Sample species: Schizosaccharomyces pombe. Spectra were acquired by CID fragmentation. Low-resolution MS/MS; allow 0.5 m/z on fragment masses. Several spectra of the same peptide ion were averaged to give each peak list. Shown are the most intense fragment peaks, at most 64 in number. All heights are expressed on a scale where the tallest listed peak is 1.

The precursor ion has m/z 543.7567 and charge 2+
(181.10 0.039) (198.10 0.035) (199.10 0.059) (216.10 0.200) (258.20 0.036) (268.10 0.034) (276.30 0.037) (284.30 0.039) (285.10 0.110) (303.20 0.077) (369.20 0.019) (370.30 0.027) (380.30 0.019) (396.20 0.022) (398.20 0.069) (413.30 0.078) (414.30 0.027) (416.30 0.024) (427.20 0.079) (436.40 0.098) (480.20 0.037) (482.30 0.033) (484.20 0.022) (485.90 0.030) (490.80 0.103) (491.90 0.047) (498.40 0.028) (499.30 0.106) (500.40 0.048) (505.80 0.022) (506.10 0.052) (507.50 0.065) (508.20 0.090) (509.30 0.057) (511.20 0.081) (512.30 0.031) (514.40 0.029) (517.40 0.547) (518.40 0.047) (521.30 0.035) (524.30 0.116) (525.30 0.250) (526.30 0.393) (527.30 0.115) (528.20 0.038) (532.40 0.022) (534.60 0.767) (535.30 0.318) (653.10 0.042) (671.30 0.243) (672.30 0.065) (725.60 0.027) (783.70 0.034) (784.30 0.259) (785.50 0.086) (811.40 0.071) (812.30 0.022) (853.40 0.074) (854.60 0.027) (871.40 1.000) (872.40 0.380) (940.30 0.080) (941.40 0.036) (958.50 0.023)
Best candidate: SQSLEEHEK
Match confidence: 0.99
Other contenders: none in contention
Mods: none
Formula: C44H71N13O19
Species: Schizosaccharomyces pombe
Order not shown by the fragments: S1-Q2
Identified fragments:
(181.10 0.039) [none] (198.10 0.035) [b2-H2O] (199.10 0.059) [b2-NH3] (216.10 0.200) [b2] (258.20 0.036) [y2-H2O] (268.10 0.034) [none] (276.30 0.037) [y2] (284.30 0.039) [none] (285.10 0.110) [b3-H2O] (303.20 0.077) [b3] (369.20 0.019) [none] (370.30 0.027) [none] (380.30 0.019) [none] (396.20 0.022) [y3-NH3] (398.20 0.069) [b4-H2O] (413.30 0.078) [y3] (414.30 0.027) [y3 isotope] (416.30 0.024) [b4] (427.20 0.079) [none] (436.40 0.098) [y7++] (480.20 0.037) [none] (482.30 0.033) [none] (484.20 0.022) [none] (485.90 0.030) [none] (490.80 0.103) [none] (491.90 0.047) [none] (498.40 0.028) [none] (499.30 0.106) [none] (500.40 0.048) [none] (505.80 0.022) [none] (506.10 0.052) [none] (507.50 0.065) [none] (508.20 0.090) [none] (509.30 0.057) [none] (511.20 0.081) [none] (512.30 0.031) [none] (514.40 0.029) [none] (517.40 0.547) [none] (518.40 0.047) [none] (521.30 0.035) [none] (524.30 0.116) [y4-H2O] (525.30 0.250) [y4-NH3] (526.30 0.393) [none] (527.30 0.115) [none] (528.20 0.038) [none] (532.40 0.022) [none] (534.60 0.767) [precursor-H2O++] (535.30 0.318) [none] (653.10 0.042) [none] (671.30 0.243) [y5] (672.30 0.065) [y5 isotope] (725.60 0.027) [none] (783.70 0.034) [none] (784.30 0.259) [y6] (785.50 0.086) [none] (811.40 0.071) [b7] (812.30 0.022) [b7 isotope] (853.40 0.074) [y7-H2O] (854.60 0.027) [y7-H2O isotope] (871.40 1.000) [y7] (872.40 0.380) [y7 isotope] (940.30 0.080) [b8] (941.40 0.036) [b8 isotope] (958.50 0.023) [none]